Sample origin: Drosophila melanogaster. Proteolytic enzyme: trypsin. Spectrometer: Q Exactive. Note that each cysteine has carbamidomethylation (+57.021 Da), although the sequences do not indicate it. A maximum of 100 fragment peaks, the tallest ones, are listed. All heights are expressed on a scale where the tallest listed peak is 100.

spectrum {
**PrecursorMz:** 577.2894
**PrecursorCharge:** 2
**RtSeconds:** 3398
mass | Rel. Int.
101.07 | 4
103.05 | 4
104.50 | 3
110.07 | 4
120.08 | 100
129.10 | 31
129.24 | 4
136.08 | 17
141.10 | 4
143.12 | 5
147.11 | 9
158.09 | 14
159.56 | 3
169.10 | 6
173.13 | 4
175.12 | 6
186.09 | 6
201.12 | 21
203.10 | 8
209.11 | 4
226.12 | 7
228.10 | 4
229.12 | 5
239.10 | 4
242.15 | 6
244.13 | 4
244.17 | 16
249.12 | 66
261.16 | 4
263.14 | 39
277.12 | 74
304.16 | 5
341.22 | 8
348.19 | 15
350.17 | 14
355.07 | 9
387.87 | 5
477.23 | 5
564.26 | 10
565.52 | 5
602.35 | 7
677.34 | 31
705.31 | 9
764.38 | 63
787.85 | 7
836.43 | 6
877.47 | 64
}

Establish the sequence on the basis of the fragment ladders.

A neutral mass of 1152.564 Da follows from the precursor at m/z 577.2894 with charge 2+.

y-ion ladder, read starting at the C-terminus, from H2O plus a proton (19.018):
y1 147.11: +128.09 = K
y2 261.16: +114.05 = N
y3 348.19: +87.03 = S
y5 564.26: +216.07 = tentatively D + T, or E + S, order unknown
y7 764.38: +200.12 = tentatively L/I + S, or T + V, order unknown
y8 877.47: +113.09 = L/I
MH+ minus the last y ion: 276.10 = tentatively E + F, order unknown

b series, read from the N-terminus, beginning at a proton (1.007):
b2 277.12: +276.11 = tentatively E + F, order unknown
b4 477.23: +200.11 = tentatively L/I + S, or T + V, order unknown

The complement of y 764.38 lies 87.03 from b 477.23: S
The complement of y 564.26 lies 113.09 from b 477.23: L/I

These steps get as far as <276.11>LSL<216.07>SNK, leaving the gaps open. Leu and Ile weigh the same, so both are written L.

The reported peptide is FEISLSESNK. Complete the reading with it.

276.11: FE, 276.111 by calculation
216.07: SE, 216.075 by calculation
The whole peptide comes to 1152.566 Da, against 1152.564 measured.

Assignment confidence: 0.99
Assigned peaks: {"y1+": 147.11, "y2+": 261.16, "y3+": 348.19, "y5+": 564.26, "y7+": 764.38, "y8+": 877.47, "b2+": 277.12, "b4+": 477.23, "y1-H2O+": 129.10, "y2-NH3+": 244.13, "a2+": 249.12, "internal-IS-CO": 173.13, "internal-IS": 201.12, "immonium F": 120.08}